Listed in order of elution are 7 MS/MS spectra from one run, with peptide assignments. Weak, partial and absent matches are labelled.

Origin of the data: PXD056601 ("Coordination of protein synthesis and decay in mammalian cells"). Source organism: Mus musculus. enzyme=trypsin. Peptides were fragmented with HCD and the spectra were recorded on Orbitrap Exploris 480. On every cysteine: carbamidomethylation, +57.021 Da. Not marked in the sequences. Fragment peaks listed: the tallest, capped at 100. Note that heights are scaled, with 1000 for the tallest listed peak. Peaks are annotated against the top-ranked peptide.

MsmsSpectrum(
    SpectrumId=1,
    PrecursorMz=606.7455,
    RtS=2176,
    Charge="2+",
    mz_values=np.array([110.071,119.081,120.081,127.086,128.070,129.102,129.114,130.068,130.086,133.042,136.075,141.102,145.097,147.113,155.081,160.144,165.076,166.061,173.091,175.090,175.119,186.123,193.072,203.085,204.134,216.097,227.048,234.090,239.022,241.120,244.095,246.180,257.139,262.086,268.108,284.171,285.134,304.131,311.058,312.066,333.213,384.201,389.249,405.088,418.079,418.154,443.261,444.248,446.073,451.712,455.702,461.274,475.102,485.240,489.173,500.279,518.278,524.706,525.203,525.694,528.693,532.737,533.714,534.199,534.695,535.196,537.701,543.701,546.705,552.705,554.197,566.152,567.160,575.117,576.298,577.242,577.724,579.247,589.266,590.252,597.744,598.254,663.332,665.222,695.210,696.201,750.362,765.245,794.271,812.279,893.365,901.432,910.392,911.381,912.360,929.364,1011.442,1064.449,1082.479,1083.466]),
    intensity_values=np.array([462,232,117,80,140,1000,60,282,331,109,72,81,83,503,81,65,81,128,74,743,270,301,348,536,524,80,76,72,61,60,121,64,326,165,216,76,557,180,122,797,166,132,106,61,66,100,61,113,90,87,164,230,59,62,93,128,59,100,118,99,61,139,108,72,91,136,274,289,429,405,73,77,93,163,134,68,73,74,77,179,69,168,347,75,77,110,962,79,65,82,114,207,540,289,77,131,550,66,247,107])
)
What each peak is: y1 +K at 147.113, y2 +G at 204.134, y4 +GK at 389.249, b2 +FH at 285.134, b3 +V at 384.201, b4 +E[Cation:Fe] at 566.152, b5 +E at 695.210, y1-H2O at 129.102, y1-NH3 at 130.086, y2-H2O at 186.123, y5-H2O at 500.279, y9-NH3 2+ at 524.706, a2 at 257.139, p-H2O 2+ at 597.744, H immonium at 110.071, F immonium at 120.081, y9-NH3 2+ 13C at 525.203
Possible identities:
- FHVEEEGKGK and an iron(III) ion in place of three protons (+52.911 Da), position not fixed by the fragments (0.90)

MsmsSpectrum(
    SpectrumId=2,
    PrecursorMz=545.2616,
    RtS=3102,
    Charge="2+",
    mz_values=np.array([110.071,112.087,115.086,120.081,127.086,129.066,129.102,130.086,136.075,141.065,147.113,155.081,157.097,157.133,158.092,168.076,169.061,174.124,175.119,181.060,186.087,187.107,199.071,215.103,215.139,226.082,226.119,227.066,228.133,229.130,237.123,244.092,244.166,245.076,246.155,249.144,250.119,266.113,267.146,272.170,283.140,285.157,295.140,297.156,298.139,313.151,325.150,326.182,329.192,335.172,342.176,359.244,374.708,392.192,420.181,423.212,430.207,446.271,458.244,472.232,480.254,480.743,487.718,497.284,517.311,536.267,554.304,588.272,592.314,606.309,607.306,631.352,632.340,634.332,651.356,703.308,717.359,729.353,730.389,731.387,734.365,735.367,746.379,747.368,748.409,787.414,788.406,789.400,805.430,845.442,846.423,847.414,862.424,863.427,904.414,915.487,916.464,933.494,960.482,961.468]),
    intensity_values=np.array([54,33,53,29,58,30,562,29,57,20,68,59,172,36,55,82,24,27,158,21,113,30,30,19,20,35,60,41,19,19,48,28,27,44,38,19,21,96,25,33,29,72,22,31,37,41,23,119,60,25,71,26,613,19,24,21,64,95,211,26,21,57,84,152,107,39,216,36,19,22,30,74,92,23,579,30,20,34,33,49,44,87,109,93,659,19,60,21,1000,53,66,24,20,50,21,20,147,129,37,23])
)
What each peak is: y1 +R at 175.119, y2 +A at 246.155, y3 +L at 359.244, y4 +S at 446.271, y5 +A at 517.311, y6 +N[Deamidated] at 632.340, y7 +D at 747.368, y8 +V at 846.423, y9 +D at 961.468, b2 +QD at 244.092, y1-NH3 at 158.092, y2-NH3 at 229.130, y7-H2O at 729.353, y9-H2O 2+ at 472.232, b2-H2O at 226.082, b2-NH3 at 227.066, b3-H2O at 325.150, p-H2O 2+ at 536.267, R-NH3 immonium at 112.087
Possible identities:
- QDVDN[Deamidated]ASLAR (0.75)
- Q[Deamidated]DVDNASLAR (0.10)
Localization is not certain.
From protein: Vimentin (Vim, P20152); Protein positions: 208-217; Species: Mus musculus

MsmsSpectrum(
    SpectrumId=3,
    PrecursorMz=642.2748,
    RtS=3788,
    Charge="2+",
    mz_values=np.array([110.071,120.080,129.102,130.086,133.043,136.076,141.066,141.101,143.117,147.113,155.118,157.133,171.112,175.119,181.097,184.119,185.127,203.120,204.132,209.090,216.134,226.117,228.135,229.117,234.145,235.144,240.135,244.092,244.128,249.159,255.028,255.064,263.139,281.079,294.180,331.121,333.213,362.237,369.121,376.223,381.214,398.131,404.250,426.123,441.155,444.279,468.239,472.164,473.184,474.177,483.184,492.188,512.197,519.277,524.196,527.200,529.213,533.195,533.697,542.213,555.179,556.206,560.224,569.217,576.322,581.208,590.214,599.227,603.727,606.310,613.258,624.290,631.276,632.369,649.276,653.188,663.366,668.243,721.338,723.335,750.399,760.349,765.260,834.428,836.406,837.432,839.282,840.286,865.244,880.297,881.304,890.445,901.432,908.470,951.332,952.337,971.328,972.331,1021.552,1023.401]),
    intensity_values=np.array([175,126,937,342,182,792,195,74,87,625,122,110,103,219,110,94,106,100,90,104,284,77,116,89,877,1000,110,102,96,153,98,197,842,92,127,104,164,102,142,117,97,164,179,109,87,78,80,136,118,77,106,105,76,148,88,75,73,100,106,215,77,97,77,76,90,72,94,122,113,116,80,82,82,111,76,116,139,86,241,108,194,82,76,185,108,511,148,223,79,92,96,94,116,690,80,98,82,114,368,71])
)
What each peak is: y1 +K at 147.113, y2 +S at 234.145, y3 +V at 333.213, y4 +A at 404.250, y5 +D at 519.277, b2 +LN at 228.135, b7 at 880.297, b8 +A at 951.332, y1-H2O at 129.102, y1-NH3 at 130.086, y2-H2O at 216.134, b7 13C at 881.304
Possible identities:
- LNQDQLDAVSK + an iron(III) ion in place of three protons (+52.911 Da) (site open) (0.90)
From protein: Caprin-1 (Caprin1, Q60865); Protein positions: 86-96; Species: Mus musculus

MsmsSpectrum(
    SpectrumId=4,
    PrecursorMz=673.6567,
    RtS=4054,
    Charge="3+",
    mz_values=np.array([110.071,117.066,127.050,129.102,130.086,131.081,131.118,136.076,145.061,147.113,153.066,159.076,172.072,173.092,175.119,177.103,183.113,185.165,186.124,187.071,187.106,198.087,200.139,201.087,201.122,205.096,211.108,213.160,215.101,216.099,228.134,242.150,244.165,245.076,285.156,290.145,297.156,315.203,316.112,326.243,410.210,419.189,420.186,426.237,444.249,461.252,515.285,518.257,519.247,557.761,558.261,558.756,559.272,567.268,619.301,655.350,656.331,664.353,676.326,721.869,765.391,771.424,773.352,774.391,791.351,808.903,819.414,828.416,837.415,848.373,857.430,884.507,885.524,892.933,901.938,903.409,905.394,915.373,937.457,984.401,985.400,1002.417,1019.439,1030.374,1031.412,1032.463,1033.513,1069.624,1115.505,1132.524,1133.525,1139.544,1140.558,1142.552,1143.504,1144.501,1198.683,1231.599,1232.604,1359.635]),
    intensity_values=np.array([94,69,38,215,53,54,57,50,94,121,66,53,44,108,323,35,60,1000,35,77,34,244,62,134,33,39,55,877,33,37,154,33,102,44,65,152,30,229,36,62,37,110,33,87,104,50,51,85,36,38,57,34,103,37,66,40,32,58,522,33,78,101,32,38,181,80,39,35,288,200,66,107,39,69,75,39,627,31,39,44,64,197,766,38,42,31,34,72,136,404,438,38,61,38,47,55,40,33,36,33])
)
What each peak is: y1 +K at 147.113, y3 +PA at 315.203, y4 +E at 444.249, y5 +D at 559.272, y7 +VI at 771.424, y8 +L at 884.507, y10 +GK at 1069.624, y12 2+ +EE at 664.353, y13 2+ +D at 721.869, y14 2+ +S at 765.391, y15 2+ +S at 808.903, y16 2+ +G at 837.415, y17 2+ +E at 901.938, y18 2+ +A at 937.457, b2 +GS at 145.061, b3 +A at 216.099, y1-H2O at 129.102, y1-NH3 at 130.086, y2-H2O at 200.139, y2-NH3 at 201.122, y4-H2O at 426.237, y12-H2O 2+ at 655.350, y16-H2O 2+ at 828.416, y17-H2O 2+ at 892.933, b2-H2O at 127.050, b3-H2O at 198.087, a2 at 117.066, internal EEG at 316.112, internal LVI at 326.243
Possible identities:
- GSAEGSSDEEGKLVIDEPAK at M+1 (0.99)
Calculated monoisotopic mass: 2016.9488 Da; Intensity explained: 23%; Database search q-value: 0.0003; From protein: Hepatoma-derived growth factor (Hdgf, P51859); Protein positions: 127-146; Species: Mus musculus; Stretches of unproven order: G1-S2, G11-K12, V14-I15, P18-A19

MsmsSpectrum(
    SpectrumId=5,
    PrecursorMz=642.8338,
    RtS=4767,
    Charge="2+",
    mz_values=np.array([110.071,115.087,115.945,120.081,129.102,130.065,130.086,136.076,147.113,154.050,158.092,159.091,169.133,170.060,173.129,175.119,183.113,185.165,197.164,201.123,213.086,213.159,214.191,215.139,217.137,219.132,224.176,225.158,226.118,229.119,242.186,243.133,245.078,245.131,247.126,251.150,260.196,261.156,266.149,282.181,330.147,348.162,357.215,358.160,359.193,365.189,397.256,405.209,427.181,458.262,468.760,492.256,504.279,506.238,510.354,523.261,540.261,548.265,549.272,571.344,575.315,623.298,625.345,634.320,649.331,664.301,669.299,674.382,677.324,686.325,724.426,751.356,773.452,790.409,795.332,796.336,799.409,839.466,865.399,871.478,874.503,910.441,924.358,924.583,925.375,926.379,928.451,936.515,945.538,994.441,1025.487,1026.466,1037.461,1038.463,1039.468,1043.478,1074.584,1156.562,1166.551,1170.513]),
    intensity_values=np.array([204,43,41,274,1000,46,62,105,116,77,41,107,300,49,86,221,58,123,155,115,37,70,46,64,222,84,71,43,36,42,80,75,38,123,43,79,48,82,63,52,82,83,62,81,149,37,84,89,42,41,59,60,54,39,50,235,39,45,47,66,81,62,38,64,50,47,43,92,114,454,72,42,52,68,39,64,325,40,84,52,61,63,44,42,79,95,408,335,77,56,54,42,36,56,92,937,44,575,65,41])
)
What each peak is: y1 +R at 175.119, y2 +W[Trp->Kynurenin] at 365.189, y4 +GT at 523.261, y5 +Y at 686.325, y6 +L at 799.409, y7 +E at 928.451, y8 +D at 1043.478, y9 +L at 1156.562, b2 +KL at 242.186, b3 +D at 357.215, y1-NH3 at 158.092, y2-NH3 at 348.162, y4-NH3 at 506.238, y5-NH3 at 669.299, y7-H2O at 910.441, b2-H2O at 224.176, b2-NH3 at 225.158, a2 at 214.191, p-NH3 2+ at 634.320, internal LDE at 358.160, Y immonium at 136.076, W immonium at 159.091
Possible identities:
- KLDELYGTW[Trp->Kynurenin]R (0.90)
Calculated monoisotopic mass: 1283.6510 Da; Intensity explained: 37%; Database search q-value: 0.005; From protein: Large ribosomal subunit protein uL4 (Rpl4, Q9D8E6); Protein positions: 259-268; Species: Mus musculus; Stretches of unproven order: G7-T8

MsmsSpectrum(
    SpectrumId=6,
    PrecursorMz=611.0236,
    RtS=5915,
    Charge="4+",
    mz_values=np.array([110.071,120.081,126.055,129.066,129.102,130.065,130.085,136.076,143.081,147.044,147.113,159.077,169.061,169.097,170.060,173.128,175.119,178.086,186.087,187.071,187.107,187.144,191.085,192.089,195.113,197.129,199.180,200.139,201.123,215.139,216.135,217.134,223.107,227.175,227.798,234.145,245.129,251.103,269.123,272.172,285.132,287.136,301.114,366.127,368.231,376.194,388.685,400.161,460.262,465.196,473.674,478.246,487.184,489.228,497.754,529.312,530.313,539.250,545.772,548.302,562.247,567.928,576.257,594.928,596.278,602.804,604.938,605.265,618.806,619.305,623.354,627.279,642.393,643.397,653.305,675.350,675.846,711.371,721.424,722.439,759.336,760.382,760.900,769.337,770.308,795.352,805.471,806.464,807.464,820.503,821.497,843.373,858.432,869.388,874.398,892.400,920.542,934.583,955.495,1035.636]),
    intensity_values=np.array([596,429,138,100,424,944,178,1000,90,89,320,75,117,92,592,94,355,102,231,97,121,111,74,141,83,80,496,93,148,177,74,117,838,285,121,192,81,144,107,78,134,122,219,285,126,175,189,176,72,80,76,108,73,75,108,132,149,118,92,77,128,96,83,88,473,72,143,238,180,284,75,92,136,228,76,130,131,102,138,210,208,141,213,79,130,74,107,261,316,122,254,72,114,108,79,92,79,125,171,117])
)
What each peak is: y1 +K at 147.113, y2 +S at 234.145, y5 +SNI at 548.302, y6 +Y at 711.371, y7 +F at 858.432, y8 +P at 955.495, y8 2+ at 478.246, y14 2+ at 843.373, y15 3+ +P at 594.928, y16 3+ +P at 627.279, b2 +SY at 251.103, b3 +D at 366.127, b4 +V at 465.196, b5 +P at 562.247, y1-H2O at 129.102, y1-NH3 at 130.085, y2-H2O at 216.135, a2 at 223.107, H immonium at 110.071, F immonium at 120.081, Y immonium at 136.076
Possible identities:
- SYDVPPPPMEPDHPFYSNISK, carrying an aluminium ion in place of three protons (+23.958 Da) at an undetermined site (0.90)
From protein: Phosphoglycerate mutase 1 (Pgam1, Q9DBJ1); Protein positions: 118-138; Species: Mus musculus

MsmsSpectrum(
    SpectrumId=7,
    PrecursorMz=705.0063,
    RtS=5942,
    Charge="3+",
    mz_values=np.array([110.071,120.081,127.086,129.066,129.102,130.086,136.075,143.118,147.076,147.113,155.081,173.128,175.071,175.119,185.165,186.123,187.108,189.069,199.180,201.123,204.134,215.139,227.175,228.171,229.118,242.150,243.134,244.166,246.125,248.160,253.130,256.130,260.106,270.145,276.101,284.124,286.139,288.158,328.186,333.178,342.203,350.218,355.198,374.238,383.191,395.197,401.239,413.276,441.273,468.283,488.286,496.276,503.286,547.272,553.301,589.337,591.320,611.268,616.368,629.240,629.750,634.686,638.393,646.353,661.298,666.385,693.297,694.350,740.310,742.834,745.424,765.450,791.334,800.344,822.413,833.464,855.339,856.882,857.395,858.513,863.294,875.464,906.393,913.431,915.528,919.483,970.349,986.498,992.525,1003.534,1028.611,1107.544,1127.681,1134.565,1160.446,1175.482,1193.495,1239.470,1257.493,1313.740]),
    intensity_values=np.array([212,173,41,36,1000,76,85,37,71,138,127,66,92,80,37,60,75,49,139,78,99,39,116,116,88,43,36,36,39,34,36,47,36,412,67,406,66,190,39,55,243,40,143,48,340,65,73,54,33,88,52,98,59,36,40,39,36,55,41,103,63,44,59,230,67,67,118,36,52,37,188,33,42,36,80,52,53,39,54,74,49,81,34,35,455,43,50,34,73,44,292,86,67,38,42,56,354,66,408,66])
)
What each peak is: y1 +K at 147.113, y2 +T at 248.160, y3 +M[Oxidation] at 395.197, y5 +TD at 611.268, y6 +E at 740.310, y7 +D at 855.339, y9 +W[Trp->Kynurenin]D at 1160.446, y10 +P at 1257.493, y11 2+ +K at 693.297, y12 2+ +V at 742.834, y13 2+ +D at 800.344, y14 2+ +L at 856.882, y15 2+ +L at 913.431, b2 +SS at 175.071, b3 +I at 288.158, b4 +L at 401.239, y1-H2O at 129.102, y1-NH3 at 130.086, y5-CH4SO at 547.272, y10-CH4SO at 1193.495, y10-H2O at 1239.470, y11-CH4SO 2+ at 661.298, y13-H2O 2+ at 791.334, b3-H2O at 270.145, b9-H2O 2+ at 468.283, a2 at 147.076, internal LDV at 328.186, internal LLD at 342.203, internal LLDV at 441.273
Possible identities:
- SSILLDVKPW[Trp->Kynurenin]DDETDM[Oxidation]TK (0.90)
Calculated monoisotopic mass: 2111.9933 Da; Intensity explained: 39%; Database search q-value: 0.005; Stretches of unproven order: W10-D11, T14-D15